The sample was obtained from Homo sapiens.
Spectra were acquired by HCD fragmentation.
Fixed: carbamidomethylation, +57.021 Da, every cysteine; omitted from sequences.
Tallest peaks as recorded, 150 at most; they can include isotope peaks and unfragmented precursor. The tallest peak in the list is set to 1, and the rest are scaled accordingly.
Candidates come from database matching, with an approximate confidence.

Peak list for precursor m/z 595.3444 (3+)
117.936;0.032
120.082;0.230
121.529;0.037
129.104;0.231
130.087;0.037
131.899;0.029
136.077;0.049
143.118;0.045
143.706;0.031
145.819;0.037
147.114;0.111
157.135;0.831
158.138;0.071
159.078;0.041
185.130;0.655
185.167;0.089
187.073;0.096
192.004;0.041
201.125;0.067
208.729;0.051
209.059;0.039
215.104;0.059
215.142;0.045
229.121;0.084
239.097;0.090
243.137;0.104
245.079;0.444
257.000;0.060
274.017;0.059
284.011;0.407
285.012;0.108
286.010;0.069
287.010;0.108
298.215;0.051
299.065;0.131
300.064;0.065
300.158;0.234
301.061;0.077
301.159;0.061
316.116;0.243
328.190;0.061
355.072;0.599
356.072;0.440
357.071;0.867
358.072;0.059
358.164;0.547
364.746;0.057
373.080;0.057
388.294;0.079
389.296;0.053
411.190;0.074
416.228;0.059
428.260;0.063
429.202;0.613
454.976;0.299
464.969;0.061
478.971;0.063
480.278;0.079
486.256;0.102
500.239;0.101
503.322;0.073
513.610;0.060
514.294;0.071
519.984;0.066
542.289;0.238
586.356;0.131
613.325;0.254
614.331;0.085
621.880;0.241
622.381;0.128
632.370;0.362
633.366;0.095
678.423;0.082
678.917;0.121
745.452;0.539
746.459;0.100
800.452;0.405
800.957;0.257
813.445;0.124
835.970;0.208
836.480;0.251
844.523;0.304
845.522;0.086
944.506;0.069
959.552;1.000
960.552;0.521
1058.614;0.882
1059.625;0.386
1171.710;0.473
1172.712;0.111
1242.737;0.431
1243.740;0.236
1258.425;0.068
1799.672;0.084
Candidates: {"LADELALVDVIEDKLK": 0.50, "LADELALVDVLEDKLK": 0.50}
These differ only by I and L, which have the same mass.
Measured neutral mass: 1783.011 Da
Annotated peaks (top candidate):
- 959.552: y8
- 1058.614: y9
- 157.135: a2
- 185.130: b2
- 429.202: b4
- 358.164: int. DEL
- 745.452: y6
- 960.552: y8 isotope
- 1171.710: y10
- 245.079: int. DE
- 1242.737: y11
- 800.452: y14 2+
- 1059.625: y9 isotope
- 632.370: y5
- 844.523: y7
- 800.957: y14 2+ isotope
- 613.325: b6
- 316.116: int. ADE
- 621.880: y11 2+
- 542.289: b5
- 1243.740: y11 isotope
- 300.158: b3
- 129.104: y1-H2O
- 835.970: y15 2+
- 586.356: y10 2+
- 622.381: y11 2+ isotope
- 147.114: y1
- 1172.712: y10 isotope
- 243.137: int. EL
- 746.459: y6 isotope
- 187.073: int. AD
- 845.522: y7 isotope
- 614.331: b6 isotope
- 678.423: y12 2+
- 388.294: y3
- 480.278: y8 2+
- 411.190: b4-H2O
- 503.322: y4
- 514.294: a5
- 158.138: a2 isotope
- 301.159: b3 isotope
- 328.190: int. LVD
- 215.104: int. VD
- 298.215: int. LAL
- 215.142: int. EL-CO
- 159.078: int. AD-CO
- 130.087: y1-NH3